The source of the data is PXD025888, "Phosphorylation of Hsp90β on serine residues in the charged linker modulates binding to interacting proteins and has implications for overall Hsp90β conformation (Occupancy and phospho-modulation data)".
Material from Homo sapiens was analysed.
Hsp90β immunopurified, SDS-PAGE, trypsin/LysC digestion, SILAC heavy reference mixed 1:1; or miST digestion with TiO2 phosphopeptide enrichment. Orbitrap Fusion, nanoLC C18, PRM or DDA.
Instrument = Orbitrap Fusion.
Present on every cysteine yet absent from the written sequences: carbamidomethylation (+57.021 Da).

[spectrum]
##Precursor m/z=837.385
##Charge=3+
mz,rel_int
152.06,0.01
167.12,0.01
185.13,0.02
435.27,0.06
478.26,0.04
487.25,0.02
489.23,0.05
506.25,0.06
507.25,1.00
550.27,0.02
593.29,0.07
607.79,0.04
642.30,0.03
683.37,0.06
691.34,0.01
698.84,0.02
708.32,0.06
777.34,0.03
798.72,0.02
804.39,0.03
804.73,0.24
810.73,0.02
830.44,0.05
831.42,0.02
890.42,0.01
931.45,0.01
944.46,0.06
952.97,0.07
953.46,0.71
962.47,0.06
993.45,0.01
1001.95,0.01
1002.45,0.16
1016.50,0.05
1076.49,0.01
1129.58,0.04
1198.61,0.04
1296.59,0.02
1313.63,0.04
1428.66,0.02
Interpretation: no peptide assigned
Neutral mass: 2509.133 Da